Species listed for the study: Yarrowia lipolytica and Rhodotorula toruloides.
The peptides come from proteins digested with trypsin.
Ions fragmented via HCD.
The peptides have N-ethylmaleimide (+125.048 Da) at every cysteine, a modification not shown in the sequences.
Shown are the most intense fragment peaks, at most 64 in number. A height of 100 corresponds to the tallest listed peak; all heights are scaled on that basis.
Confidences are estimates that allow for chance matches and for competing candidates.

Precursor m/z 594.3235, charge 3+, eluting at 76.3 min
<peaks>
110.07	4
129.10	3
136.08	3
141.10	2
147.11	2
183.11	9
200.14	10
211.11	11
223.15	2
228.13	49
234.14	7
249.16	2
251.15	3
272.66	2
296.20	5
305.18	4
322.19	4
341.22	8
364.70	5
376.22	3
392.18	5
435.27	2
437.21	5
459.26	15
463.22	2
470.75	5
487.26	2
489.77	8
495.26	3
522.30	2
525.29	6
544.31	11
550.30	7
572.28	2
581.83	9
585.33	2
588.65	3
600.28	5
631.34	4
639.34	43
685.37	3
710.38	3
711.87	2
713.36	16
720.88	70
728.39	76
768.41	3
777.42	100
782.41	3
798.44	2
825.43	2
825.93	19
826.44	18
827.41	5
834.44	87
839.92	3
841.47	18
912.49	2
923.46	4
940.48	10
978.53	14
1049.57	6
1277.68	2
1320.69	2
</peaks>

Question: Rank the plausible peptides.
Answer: INLYDLAHLPSPAAASK
Assignment confidence: 99%

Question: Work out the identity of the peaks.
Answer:
- y15++, 777.42
- y16++, 834.44
- y8, 728.39
- y14++, 720.88
- b2, 228.13
- y13++, 639.34
- y16-NH3++, 825.93
- y9, 841.47
- y10, 978.53
- b2-NH3, 211.11
- y6, 544.31
- b8, 940.48
- a2, 200.14
- y12++, 581.83
- b3, 341.22
- y10++, 489.77
- y2, 234.14
- y11, 1049.57
- y11++, 525.29
- int(LYD), 392.18
- y8++, 364.70
- int(DLAH), 437.21
- b8++, 470.75
- y3, 305.18
- y7, 631.34
- int(LAH), 322.19
- imm H, 110.07
- b8-NH3, 923.46
- imm Y, 136.08
- int(HL), 251.15
- y8-H2O, 710.38
- y4, 376.22
- parent-NH3+++, 588.65
- y15-H2O++, 768.41
- y1-H2O, 129.10
- int(PSPAAA), 495.26
- y13, 1277.68
- y14-H2O++, 711.87
- y1, 147.11
- y16-H2O++, 825.43
- b4-NH3, 487.26
- int(YDLA), 463.22
- int(HL-CO), 223.15
- int(LAHL), 435.27
- a8, 912.49
- y6++, 272.66

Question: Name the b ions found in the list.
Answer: b2, b3 and b8.

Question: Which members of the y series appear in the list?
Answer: y1, y2, y3, y4, y6, y7, y8, y9, y10, y11, y12, y13, y14, y15 and y16.

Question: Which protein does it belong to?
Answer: FGENESH: predicted gene_2.592 protein (FGENESH: predicted gene_2.592, A0A0K3CA84, Rhodotorula toruloides), residues 389 to 405.

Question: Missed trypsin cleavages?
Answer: No site was missed.